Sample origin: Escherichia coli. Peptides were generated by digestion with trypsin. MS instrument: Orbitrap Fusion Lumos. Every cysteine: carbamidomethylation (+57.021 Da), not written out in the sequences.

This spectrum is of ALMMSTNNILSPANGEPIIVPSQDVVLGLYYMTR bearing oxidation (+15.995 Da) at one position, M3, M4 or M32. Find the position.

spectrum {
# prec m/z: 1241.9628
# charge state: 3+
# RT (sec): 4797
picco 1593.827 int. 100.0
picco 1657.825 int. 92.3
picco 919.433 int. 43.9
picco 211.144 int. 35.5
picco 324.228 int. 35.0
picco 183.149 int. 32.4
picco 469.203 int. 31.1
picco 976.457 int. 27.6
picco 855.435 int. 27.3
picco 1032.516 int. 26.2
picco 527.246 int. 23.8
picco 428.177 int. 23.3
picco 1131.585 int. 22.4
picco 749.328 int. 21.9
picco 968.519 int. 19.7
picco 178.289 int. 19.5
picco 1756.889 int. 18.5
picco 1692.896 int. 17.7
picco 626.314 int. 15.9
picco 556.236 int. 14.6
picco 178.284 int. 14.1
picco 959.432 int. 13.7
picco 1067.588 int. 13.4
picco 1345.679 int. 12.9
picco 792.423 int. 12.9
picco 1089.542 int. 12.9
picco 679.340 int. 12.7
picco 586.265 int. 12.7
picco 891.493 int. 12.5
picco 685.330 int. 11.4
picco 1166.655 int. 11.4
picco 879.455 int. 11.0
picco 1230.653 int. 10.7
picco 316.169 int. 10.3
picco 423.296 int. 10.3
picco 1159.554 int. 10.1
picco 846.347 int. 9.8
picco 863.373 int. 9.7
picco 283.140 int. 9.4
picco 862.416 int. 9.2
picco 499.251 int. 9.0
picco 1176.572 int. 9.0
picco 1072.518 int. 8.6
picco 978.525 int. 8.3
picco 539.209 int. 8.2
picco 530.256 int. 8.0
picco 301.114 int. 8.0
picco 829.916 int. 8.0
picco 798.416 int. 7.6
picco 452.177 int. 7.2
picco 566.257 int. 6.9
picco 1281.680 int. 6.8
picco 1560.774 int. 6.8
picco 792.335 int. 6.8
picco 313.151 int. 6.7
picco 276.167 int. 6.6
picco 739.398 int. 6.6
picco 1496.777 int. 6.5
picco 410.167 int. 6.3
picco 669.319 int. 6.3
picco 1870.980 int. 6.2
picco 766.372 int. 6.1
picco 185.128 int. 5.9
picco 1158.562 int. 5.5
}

There is a fit between y7+ at 919.433, b9+ at 976.457 and y14+ at 1657.825 and M32, and none between y7+ at 919.433, b9+ at 976.457 and y14+ at 1657.825 and M4. The fragment evidence, y7+ at 919.433, b9+ at 976.457 and y14+ at 1657.825, agrees with M32 but not with M3. Assigned site M32: ALMMSTNNILSPANGEPIIVPSQDVVLGLYYM(+15.99)TR.

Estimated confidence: almost certain
Matched peaks: 185.128: b2+ | 276.167: y2+ | 283.140: int(PAN) | 301.114: int(NGE) | 313.151: int(PSQ) | 316.169: b3+ | 324.228: int(PII) | 423.296: int(PIIV) | 428.177: int(PSQD) | 469.203: int(PANGE) | 527.246: int(PSQDV) | 566.257: int(PANGEP) | 586.265: y4+ | 626.314: int(PSQDVV) | 685.330: y5-CH4SO+ | 749.328: b7+ | 798.416: y6-CH4SO+ | 846.347: b8-NH3+ | 855.435: y7-CH4SO+ | 862.416: y6+ | 863.373: b8+ | 919.433: y7+ | 959.432: b9-NH3+ | 968.519: y8-CH4SO+ | 976.457: b9+ | 1032.516: y8+ | 1067.588: y9-CH4SO+ | 1072.518: b10-NH3+ | 1089.542: b10+ | 1131.585: y9+ | 1158.562: b11-H2O+ | 1159.554: b11-NH3+ | 1166.655: y10-CH4SO+ | 1176.572: b11+ | 1230.653: y10+ | 1281.680: y11-CH4SO+ | 1345.679: y11+ | 1496.777: y13-CH4SO+ | 1560.774: y13+ | 1593.827: y14-CH4SO+ | 1657.825: y14+ | 1692.896: y15-CH4SO+ | 1756.889: y15+